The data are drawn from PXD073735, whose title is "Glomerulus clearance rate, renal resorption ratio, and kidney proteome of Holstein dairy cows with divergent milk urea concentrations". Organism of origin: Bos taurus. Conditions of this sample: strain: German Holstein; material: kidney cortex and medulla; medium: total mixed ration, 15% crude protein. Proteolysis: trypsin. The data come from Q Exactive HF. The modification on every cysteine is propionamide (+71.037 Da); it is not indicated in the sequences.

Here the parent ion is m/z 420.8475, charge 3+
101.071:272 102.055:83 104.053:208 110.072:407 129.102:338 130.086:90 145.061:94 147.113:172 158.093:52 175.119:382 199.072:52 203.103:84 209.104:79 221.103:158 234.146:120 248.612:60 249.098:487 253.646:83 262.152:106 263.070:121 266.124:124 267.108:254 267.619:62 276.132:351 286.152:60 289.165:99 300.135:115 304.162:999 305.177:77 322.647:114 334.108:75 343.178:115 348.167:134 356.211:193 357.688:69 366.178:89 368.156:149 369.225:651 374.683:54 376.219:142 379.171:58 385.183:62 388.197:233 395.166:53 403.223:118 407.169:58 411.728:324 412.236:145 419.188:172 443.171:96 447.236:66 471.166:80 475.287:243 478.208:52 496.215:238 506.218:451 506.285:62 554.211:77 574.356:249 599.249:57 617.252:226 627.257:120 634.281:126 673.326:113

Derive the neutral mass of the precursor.
The m/z less the proton mass (1.00728), all multiplied by 3, is 1259.521 Da.

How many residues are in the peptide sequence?
It contains 10 residues.

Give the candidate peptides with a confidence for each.
TEHQMQSDER
Posterior probability: 0.99

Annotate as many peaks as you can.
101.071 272 imm. Q
102.055 83 imm. E
104.053 208 imm. M
110.072 407 imm. H
129.102 338 unknown
130.086 90 unknown
145.061 94 unknown
147.113 172 unknown
158.093 52 y1-NH3
175.119 382 y1
199.072 52 unknown
203.103 84 a2
209.104 79 unknown
221.103 158 unknown
234.146 120 unknown
248.612 60 b4(2+)
249.098 487 unknown
253.646 83 unknown
262.152 106 unknown
263.070 121 unknown
266.124 124 unknown
267.108 254 unknown
267.619 62 unknown
276.132 351 unknown
286.152 60 y2-H2O
289.165 99 unknown
300.135 115 unknown
304.162 999 y2
305.177 77 unknown
322.647 114 unknown
334.108 75 unknown
343.178 115 unknown
348.167 134 unknown
356.211 193 unknown
357.688 69 unknown
366.178 89 unknown
368.156 149 b3
369.225 651 unknown
374.683 54 unknown
376.219 142 unknown
379.171 58 unknown
385.183 62 unknown
388.197 233 unknown
395.166 53 int(EHQ)
403.223 118 unknown
407.169 58 unknown
411.728 324 unknown
412.236 145 unknown
419.188 172 y3
443.171 96 unknown
447.236 66 unknown
471.166 80 unknown
475.287 243 unknown
478.208 52 b4-H2O
496.215 238 b4
506.218 451 y4
506.285 62 unknown
554.211 77 unknown
574.356 249 unknown
599.249 57 unknown
617.252 226 y5-NH3
627.257 120 b5
634.281 126 y5
673.326 113 unknown
Likely co-fragmented peptide: EHVVAASK (2+), giving y1 147.113, y2 234.146, b2 267.108, b3 366.178, y4 376.219, y5 475.287, y6 574.356